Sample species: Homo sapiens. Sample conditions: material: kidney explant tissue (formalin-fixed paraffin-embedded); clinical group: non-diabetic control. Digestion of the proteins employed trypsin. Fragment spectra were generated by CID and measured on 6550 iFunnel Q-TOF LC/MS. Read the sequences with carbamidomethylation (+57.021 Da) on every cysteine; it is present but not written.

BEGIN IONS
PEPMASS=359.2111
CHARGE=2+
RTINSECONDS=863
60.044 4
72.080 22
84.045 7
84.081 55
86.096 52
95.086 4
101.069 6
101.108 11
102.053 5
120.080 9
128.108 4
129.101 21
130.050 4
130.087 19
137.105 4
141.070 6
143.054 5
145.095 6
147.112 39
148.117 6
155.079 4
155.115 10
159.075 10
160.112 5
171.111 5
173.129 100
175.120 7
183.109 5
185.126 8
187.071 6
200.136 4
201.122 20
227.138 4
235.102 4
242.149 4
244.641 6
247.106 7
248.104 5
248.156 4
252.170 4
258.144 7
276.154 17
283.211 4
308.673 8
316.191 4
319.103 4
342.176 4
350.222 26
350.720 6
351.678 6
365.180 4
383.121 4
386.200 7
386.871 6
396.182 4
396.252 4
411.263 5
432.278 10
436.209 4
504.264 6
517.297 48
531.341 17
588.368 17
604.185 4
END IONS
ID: EGVALTK
Confidence: low
Not ruled out: DAVAITK (very low)
Different peptides fit this precursor.
Fragment ions, assuming the first:
- 147.112: y1
- 248.156: y2
- 432.278: y4
- 531.341: y5
- 588.368: y6
- 187.071: b2
- 129.101: y1-H2O
- 130.087: y1-NH3
- 102.053: a1
- 159.075: a2
- 258.144: a3
- 72.080: imm(V)
- 84.045: imm(E-H2O)
- 84.081: imm(K-NH3)
- 86.096: imm(L/I)
- 148.117: y1 isotope